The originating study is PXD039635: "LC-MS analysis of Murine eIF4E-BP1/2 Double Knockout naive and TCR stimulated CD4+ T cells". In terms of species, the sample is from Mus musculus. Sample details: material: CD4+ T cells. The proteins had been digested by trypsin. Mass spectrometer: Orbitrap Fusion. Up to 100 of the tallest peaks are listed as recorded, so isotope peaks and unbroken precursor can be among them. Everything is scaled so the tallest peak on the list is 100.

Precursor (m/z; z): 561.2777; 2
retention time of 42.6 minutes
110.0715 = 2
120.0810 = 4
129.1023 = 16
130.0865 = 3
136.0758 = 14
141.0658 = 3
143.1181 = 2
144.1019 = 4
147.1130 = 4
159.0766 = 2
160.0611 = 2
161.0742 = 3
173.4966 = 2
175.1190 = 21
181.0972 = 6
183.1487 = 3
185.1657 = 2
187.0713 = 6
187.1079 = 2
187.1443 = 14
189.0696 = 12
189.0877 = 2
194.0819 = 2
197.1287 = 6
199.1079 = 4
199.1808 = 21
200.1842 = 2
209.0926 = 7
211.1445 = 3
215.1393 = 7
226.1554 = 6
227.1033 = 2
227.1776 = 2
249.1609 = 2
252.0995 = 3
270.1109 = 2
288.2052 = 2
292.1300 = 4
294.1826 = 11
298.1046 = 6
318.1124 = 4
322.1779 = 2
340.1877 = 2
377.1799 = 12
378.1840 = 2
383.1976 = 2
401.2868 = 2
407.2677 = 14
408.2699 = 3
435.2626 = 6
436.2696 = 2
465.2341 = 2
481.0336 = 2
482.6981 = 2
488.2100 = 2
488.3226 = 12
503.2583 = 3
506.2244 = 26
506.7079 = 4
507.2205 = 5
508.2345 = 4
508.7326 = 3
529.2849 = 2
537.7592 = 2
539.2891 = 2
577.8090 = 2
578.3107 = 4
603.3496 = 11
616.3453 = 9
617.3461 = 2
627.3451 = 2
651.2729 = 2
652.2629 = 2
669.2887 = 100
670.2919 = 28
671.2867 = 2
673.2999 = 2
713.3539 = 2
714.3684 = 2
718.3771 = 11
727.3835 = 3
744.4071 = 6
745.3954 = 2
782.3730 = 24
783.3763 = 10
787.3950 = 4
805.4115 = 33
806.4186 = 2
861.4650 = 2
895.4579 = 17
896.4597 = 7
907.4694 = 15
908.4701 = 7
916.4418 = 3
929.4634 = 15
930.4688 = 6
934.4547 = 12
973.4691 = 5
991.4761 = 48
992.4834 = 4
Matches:
1) EPLIYESDR, 99%
Modifications: none
Molecular formula: C49H76N12O18
Theoretical neutral mass: 1120.5401 Da
Precursor mass error: +0.7 ppm
Intensity explained: 39%
Bond coverage: 6 of 8
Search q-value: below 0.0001
Protein: Formin-like protein 1 (Fmnl1, Q9JL26)
Residues: 1043-1051
Species: Mus musculus
Measured neutral mass: 1120.541 Da
Identified fragments:
mz,ion
136.0758,imm. Y
175.1190,y1
199.1079,a2
209.0926,b2-H2O
227.1033,b2
322.1779,b3-H2O
340.1877,b3
377.1799,y3
378.1840,y3 M+1
435.2626,b4-H2O
436.2696,b4-H2O M+1
488.2100,y4-H2O
506.2244,y4
651.2729,y5-H2O
652.2629,y5-NH3
669.2887,y5
670.2919,y5 M+1
782.3730,y6
783.3763,y6 M+1
895.4579,y7
896.4597,y7 M+1
Probable co-eluting peptide: MGESDDSILR/2 at m/z 561.76, with b2 189.0696, y2 288.2052, b3 318.1124, y3 401.2868, y4 488.3226, y5 603.3496, y6 718.3771, y7 805.4115, y8 934.4547, y9 991.4761